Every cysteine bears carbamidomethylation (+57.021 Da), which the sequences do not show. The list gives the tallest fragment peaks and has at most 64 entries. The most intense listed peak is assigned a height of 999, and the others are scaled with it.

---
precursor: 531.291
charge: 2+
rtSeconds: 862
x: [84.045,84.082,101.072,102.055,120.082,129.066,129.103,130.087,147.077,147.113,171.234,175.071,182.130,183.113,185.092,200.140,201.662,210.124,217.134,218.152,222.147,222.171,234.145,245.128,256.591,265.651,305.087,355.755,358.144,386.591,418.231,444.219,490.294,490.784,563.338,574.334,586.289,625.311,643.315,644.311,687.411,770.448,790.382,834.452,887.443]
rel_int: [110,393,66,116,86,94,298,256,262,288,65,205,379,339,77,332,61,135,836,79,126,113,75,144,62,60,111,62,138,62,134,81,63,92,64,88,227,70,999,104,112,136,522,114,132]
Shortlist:
1. QVM(ox)IRPSSK	near certain, 99%
Calculated mass: 1060.5699 Da; Explained intensity: 30%; Backbone bonds with an ion: 6 of 8; Observed mass: 1060.567 Da
Matched peaks: 147.113 y1 | 234.145 y2 | 418.231 y4 | 574.334 y5 | 687.411 y6 | 834.452 y7 | 129.103 y1-H2O | 130.087 y1-NH3 | 210.124 b2-H2O | 358.144 b3-NH3 | 101.072 a1 | 200.140 a2 | 84.045 immonium Q-NH3 | 84.082 immonium K-NH3

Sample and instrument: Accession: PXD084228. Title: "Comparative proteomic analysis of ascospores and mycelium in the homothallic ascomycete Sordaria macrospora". Biological source: Sordaria macrospora. Recorded for this sample: genotype: wild type; medium: SWG medium. Proteins were proteolysed with trypsin. MS2 spectra: HCD, acquired on Q Exactive HF.